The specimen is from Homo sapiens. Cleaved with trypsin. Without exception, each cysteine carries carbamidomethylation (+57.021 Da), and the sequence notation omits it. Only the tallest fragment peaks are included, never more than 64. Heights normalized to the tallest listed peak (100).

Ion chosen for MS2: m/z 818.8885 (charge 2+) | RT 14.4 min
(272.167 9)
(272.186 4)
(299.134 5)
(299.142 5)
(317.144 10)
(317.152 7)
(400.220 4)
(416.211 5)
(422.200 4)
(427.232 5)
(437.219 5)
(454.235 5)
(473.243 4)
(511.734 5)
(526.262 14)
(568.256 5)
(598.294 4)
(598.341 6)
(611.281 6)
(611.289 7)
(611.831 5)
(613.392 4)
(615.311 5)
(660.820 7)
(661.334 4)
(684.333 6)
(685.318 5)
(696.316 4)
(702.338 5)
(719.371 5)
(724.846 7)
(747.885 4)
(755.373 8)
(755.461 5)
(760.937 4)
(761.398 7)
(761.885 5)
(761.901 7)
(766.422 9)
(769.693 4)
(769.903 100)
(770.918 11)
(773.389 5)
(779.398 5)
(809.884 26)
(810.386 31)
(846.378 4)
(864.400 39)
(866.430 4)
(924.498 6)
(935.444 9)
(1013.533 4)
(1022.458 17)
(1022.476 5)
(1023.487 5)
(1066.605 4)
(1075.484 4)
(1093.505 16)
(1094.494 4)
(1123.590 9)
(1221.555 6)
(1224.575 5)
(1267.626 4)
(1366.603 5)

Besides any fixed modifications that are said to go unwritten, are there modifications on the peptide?
Yes, phosphorylation on S14.

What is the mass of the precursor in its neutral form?
In daltons, 1635.762, from (m/z − 1.00728) × 2.

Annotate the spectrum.
272.167  y2
696.316  y5
864.400  y7
935.444  y8
1022.458  y9
511.734  y9^2
1093.505  y10
1221.555  y12
611.281  y12^2
660.820  y13^2
724.846  y14^2
317.144  b3
416.211  b4
473.243  b5
615.311  b7
702.338  b8
773.389  b9
598.341  y5-H3PO4
766.422  y7-H3PO4
846.378  y7-H2O
924.498  y9-H3PO4
1075.484  y10-H2O
1123.590  y12-H3PO4
611.831  y13-H3PO4^2
719.371  y15-H3PO4^2
299.134  b3-H2O
526.262  b6-H2O
598.294  b7-NH3
684.333  b8-H2O
685.318  b8-NH3
755.373  b9-H2O
1267.626  b14-H3PO4
769.903  precursor-H3PO4^2
809.884  precursor-H2O^2
810.386  precursor-NH3^2

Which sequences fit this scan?
TSQVGAASAPAKES[Phospho]PR
ID confidence: 99%

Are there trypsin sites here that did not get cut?
Count: 1. Location: after K12.

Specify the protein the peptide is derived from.
Treacle protein (TCOF1, Q13428), residues 368 to 383.

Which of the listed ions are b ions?
b3, b4, b5, b7, b8 and b9.

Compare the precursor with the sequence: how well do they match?
m/z (calc) = 818.8882; error = +0.4 ppm.